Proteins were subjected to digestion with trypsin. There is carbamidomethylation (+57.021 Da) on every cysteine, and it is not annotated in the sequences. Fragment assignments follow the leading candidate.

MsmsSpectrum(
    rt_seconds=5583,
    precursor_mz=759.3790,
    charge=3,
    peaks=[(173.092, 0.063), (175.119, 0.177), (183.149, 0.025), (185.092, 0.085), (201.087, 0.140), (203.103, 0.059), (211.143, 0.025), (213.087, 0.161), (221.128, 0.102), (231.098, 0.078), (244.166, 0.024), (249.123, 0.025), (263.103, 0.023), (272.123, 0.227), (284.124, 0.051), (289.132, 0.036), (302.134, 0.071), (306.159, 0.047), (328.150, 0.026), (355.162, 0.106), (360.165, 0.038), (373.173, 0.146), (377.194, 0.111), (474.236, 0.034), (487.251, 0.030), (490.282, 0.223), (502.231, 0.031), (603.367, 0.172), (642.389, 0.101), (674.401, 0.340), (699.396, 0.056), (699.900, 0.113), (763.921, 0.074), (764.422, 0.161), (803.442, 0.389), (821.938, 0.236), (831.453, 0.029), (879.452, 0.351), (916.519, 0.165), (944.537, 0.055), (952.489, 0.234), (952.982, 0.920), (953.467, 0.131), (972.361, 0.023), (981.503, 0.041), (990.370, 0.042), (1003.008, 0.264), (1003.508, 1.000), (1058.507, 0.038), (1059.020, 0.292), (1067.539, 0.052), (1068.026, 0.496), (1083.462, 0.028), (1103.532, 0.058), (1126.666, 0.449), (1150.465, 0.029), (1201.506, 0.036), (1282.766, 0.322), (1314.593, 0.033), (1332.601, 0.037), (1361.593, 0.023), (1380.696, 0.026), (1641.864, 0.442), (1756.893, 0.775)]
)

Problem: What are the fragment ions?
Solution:
  175.119 y1 +R
  306.159 y2 +M
  377.194 y3 +A
  490.282 y4 +L
  603.367 y5 +L
  674.401 y6 +A
  803.442 y7 +E
  916.519 y8 +I
  1126.666 y10 +PL
  1282.766 y11 +R
  699.396 y12++ +D
  763.921 y13++ +E
  1641.864 y14 +D
  1756.893 y15 +D
  952.489 y16++ +F
  1003.008 y17++ +T
  1067.539 y18++ +E
  272.123 b3 +AAE
  373.173 b4 +T
  1150.465 b10
  289.132 y2-NH3
  360.165 y3-NH3
  1059.020 y18-NH3++
  355.162 b4-H2O
  502.231 b5-H2O
  173.092 internal-AE-CO
  183.149 internal-PL-CO
  201.087 internal-AE
  203.103 internal-ET-CO
  211.143 internal-PL
  213.087 internal-ET-H2O
  221.128 internal-TF-CO
  231.098 internal-ET
  249.123 internal-TF
  263.103 internal-FD
  284.124 internal-AET-H2O
  302.134 internal-AET

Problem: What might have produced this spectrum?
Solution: AAETFDDEDRPLIEALLAMR (prob. 99%)

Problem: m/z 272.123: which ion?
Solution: The signal at m/z 272.123 is annotated b3: the first 3 residues (AAE), charge 1+.

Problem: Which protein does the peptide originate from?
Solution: Uncharacterized protein (SMACR_01306, A0A8S8ZXV2), residues 750 to 769.

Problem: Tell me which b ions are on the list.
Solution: b3, b4 and b10.